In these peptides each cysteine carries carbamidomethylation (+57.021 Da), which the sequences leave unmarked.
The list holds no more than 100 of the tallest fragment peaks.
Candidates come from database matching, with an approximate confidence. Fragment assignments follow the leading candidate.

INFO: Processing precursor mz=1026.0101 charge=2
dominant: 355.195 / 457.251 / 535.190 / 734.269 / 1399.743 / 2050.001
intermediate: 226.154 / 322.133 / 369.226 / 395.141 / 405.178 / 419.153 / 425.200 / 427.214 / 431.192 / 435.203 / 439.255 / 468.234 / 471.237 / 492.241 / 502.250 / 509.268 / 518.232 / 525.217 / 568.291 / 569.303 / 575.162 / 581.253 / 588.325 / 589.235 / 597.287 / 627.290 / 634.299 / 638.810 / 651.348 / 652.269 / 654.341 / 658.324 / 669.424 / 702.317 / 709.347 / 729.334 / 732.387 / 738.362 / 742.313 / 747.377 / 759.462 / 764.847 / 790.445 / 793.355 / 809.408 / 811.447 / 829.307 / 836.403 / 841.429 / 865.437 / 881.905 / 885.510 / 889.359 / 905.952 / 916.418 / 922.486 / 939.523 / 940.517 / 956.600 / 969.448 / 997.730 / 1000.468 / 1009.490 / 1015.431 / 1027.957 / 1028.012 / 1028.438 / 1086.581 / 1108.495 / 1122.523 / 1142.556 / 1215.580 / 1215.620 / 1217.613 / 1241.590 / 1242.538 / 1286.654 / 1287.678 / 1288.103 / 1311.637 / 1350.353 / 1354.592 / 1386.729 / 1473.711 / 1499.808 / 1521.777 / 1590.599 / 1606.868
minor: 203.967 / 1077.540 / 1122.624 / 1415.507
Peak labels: 502.250 = y4+, 811.447 = y7+ +PLV, 939.523 = y8+ +Q, 1086.581 = y9+ +F, 1215.620 = y10+ +E, 1286.654 = y11+ +A, 1399.743 = y12+ +L, 395.141 = b3+ +ACY, 652.269 = b6+ +GTV, 836.403 = b8+ +LA, 226.154 = y2-H2O+, 355.195 = y3-H2O+, 922.486 = y8-NH3+, 535.190 = b5-H2O+, 405.178 = int(EFQ), 439.255 = int(PLVE)
Putative peptide: ACYGTVLAEFQPLVEEPK
How sure: 0.90
Next best: none in contention
Modified residues: only the fixed ones
Explained intensity: 24%
Bonds covered: 8 of 17
Termini: one end was not made by the enzyme
Order taken from the database: A1-Y3, G4-V6, P12-V14, E15-K18

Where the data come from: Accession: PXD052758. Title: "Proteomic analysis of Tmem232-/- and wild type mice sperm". Derived from Mus musculus. Recorded for this sample: material: sperm from caudal epididymis; time: 8 weeks old; multiplexed genotypes: Tmem232 knockout and wild type. Proteins were digested with trypsin. The mass spectrometer was timsTOF Pro. These are deconvoluted peaks, so an ion of higher charge, the precursor included, can appear at its 1+ m/z.